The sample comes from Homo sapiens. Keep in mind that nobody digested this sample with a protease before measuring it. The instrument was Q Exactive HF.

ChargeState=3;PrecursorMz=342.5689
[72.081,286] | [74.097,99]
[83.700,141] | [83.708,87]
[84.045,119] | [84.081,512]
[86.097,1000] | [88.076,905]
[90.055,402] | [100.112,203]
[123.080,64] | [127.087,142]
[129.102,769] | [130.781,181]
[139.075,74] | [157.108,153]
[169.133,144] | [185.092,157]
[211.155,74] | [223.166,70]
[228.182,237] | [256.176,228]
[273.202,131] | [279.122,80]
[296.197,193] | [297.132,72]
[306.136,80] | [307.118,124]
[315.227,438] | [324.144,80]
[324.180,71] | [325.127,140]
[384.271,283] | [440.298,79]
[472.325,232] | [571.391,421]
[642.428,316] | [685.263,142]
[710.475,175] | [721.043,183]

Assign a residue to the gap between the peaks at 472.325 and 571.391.
Difference 99.066, in line with valine (V) (residue mass 99.068).

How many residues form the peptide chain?
Length: 9 residues.

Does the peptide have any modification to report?
No.

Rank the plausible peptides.
1. RVKAVRILA (99%)

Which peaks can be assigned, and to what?
72.081 (immonium V) | 84.081 (immonium K-NH3) | 86.097 (immonium L/I) | 90.055 (y1) | 228.182 (a2) | 256.176 (b2) | 384.271 (b3) | 440.298 (AVRI internal) | 472.325 (y4) | 571.391 (y5) | 642.428 (y6) | 710.475 (b6)

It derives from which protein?
Thioredoxin-interacting protein (TXNIP, Q9H3M7), residues 40 to 48.

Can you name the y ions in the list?
y1, y4, y5 and y6.

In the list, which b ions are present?
b2, b3 and b6.

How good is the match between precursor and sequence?
Error -2.0 ppm vs. calculated m/z 342.5696.